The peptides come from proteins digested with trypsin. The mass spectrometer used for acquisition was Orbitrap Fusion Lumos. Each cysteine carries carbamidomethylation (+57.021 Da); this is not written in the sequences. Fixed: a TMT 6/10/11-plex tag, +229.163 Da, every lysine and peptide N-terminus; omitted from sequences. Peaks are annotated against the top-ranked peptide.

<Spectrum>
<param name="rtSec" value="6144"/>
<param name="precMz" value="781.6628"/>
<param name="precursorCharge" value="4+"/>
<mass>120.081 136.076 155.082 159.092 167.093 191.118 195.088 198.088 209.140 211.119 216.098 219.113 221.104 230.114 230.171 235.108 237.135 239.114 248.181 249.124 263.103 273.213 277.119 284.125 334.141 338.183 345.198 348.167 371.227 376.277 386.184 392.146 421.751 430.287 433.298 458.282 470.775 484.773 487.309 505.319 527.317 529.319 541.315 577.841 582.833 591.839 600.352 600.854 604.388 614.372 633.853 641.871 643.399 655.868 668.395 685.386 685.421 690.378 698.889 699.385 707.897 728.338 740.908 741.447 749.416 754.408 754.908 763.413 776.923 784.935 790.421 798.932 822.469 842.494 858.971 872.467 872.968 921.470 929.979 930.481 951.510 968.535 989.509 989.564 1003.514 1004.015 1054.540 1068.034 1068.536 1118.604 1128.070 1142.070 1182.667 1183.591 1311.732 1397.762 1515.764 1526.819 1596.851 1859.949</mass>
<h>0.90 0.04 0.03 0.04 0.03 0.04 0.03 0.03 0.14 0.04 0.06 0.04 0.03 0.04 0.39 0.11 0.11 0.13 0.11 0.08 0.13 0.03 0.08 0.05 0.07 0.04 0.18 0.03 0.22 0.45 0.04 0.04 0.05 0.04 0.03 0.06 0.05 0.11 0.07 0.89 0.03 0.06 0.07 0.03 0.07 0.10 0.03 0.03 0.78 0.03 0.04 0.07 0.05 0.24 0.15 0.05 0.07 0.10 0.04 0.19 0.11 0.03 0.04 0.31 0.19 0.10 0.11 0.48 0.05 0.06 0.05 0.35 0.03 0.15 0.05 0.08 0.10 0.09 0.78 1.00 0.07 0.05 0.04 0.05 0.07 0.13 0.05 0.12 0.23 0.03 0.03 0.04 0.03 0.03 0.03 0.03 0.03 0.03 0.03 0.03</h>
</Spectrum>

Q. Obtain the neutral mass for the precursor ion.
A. Neutral mass = 4 × (m/z − 1.00728) = 3122.622 Da.

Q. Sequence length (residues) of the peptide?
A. 23 amino acid residues.

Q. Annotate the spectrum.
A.
120.081,Imm-F
155.082,internal-PG
191.118,internal-AF-CO
198.088,internal-QS-H2O
209.140,internal-HV-CO
211.119,internal-TH-CO
216.098,internal-QS
219.113,internal-AF
221.104,internal-TH-H2O
230.114,internal-TQ
230.171,cleaved tag
235.108,internal-FD-CO
237.135,internal-HV
239.114,internal-TH
249.124,internal-FT
263.103,internal-FD
277.119,internal-FE
284.125,internal-PGE
334.141,internal-AFD
338.183,internal-THV
345.198,b1
371.227,y4++
376.277,y1
386.184,internal-FTH
392.146,internal-DFE
421.751,y5++
430.287,a2
458.282,b2
484.773,b7++
487.309,y2-H2O
505.319,y2
529.319,b3
541.315,b8++
582.833,b9-H2O++
591.839,b9++
604.388,y3
655.868,b10++
668.395,b4-NH3
685.421,b4
690.378,b11-H2O++
699.385,b11++
741.447,y4
754.408,b12-H2O++
754.908,b12-H2O++ M+1
763.413,b12++
790.421,b13-NH3++
798.932,b13++
822.469,b6-NH3
842.494,y5
872.467,b14++
872.968,b14++ M+1
921.470,b15-NH3++
929.979,b15++
930.481,b15++ M+1
951.510,b7-NH3
968.535,b7
989.564,y6
1003.514,b16++
1004.015,b16++ M+1
1068.034,b17++
1068.536,b17++ M+1
1118.604,y7
1182.667,b9
1183.591,b19-NH3++
1397.762,b11
1596.851,b13

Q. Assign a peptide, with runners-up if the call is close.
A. DLARPGEITQSQAFDFEFTHVEK (prob. 99%)

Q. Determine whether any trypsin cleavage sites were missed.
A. Count: 0.

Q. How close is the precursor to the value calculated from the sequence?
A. That is an error of +4.6 ppm, since the calculated m/z is 781.6592.

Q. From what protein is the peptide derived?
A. Vacuolar protein sorting-associated protein 26B (Vps26b, Q8C0E2), residues 92 to 114.